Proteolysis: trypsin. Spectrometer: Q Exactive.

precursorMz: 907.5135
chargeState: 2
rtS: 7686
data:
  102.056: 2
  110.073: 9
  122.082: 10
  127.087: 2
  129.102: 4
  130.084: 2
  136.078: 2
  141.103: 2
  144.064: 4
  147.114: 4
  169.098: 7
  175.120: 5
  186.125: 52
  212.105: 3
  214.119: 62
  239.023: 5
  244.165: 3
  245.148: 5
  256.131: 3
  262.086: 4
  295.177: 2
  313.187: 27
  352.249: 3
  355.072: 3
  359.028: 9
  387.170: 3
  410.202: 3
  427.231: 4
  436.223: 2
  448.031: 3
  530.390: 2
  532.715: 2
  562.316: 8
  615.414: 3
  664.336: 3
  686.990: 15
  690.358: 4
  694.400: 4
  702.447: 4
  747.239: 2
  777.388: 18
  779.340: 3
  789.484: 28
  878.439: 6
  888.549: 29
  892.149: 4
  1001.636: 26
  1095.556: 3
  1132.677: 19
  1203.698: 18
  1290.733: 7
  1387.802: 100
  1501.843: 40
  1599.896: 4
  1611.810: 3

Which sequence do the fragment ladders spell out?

Precursor m/z 907.5135, charge 2+, neutral mass 1813.012 Da.

y series, C-terminal residue first, counted from water plus a proton (19.018):
y1 175.120: +156.102 = R
y? 615.414: +440.294 = a gap of unknown composition
y? 702.447: +87.033 = S
y? 789.484: +87.037 = S
y? 888.549: +99.065 = V
y? 1001.636: +113.087 = L/I
y? 1132.677: +131.041 = M
y? 1203.698: +71.021 = A
y? 1290.733: +87.035 = S
y? 1387.802: +97.069 = P
y? 1501.843: +114.041 = N
Subtracting the last y ion from MH+: 312.18 = a gap of unknown composition

b series, read from the N-terminus, starting from a proton (1.007):
b2 214.119: +213.112 = a gap that may be G + R, or N + V (this step gives no order)
b3 313.187: +99.068 = V
b4 427.231: +114.044 = N

From these steps alone: {213.112}VNPSAMLVSS{440.294}R. Each L may be isoleucine.

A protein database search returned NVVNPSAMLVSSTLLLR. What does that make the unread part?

Gap 213.112 -> NV (213.111)
Gap 440.294 -> TLLL (440.300)
Calculated mass 1813.013 Da; observed 1813.012 Da.

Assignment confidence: firm, 99%
What each peak is: 175.120 is y1; 615.414 is y5; 702.447 is y6; 789.484 is y7; 888.549 is y8; 1001.636 is y9; 1132.677 is y10; 1203.698 is y11; 1290.733 is y12; 1387.802 is y13; 694.400 is y13(2+); 1501.843 is y14; 214.119 is b2; 313.187 is b3; 427.231 is b4; 295.177 is b3-18; 410.202 is b4-17; 664.336 is b7-18; 1095.556 is b11-17; 186.125 is a2; 212.105 is int NP; 256.131 is int PSA; 387.170 is int PSAM